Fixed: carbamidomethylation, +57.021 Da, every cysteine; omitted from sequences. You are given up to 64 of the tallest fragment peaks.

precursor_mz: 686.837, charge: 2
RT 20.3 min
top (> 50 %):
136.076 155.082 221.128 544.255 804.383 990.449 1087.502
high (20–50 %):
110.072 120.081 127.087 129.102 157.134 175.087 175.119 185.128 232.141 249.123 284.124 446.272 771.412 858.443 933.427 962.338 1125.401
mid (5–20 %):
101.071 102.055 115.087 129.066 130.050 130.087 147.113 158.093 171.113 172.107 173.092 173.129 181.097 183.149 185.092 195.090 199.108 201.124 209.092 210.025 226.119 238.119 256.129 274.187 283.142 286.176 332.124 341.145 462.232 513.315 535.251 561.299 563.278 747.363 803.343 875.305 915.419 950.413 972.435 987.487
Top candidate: LATPGEGGEDTLGR (99%)
Modifications: none
Cleavages seen: 10 of 13
Protein: Immunoglobulin superfamily containing leucine-rich repeat protein (ISLR, O14498)
Residues: 344-357
Observed mass: 1371.659 Da
Residues the ladder does not order: L1-A2, G8-E9, T11-L12
Annotated peaks: [(102.06, "imm(E)"), (157.13, "a(2)"), (158.09, "y(1)-17"), (175.12, "y(1)"), (185.13, "b(2)"), (232.14, "y(2)"), (238.12, "int(TPG-18)"), (256.13, "int(TPG)"), (284.12, "int(PGE)"), (286.18, "b(3)"), (341.15, "int(PGEG)"), (446.27, "y(4)"), (535.25, "y(11)-18^2+"), (544.26, "y(11)^2+"), (561.30, "y(5)"), (747.36, "y(7)"), (804.38, "y(8)"), (915.42, "y(9)-18"), (933.43, "y(9)"), (972.44, "y(10)-18"), (990.45, "y(10)"), (1087.50, "y(11)")]

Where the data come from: Sample organism: Homo sapiens. Cell supernatant (secreted proteins) digested for bottom-up label-free proteomics; data-dependent LC-MS/MS on a Q Exactive Orbitrap; MaxQuant identification and label-free quantification. Experimental condition: strain: normal human dermal fibroblasts (primary); material: cell culture supernatant (secreted proteins); treatment: untreated control; method: label-free DDA, Q Exactive. Method used for fragmentation: HCD.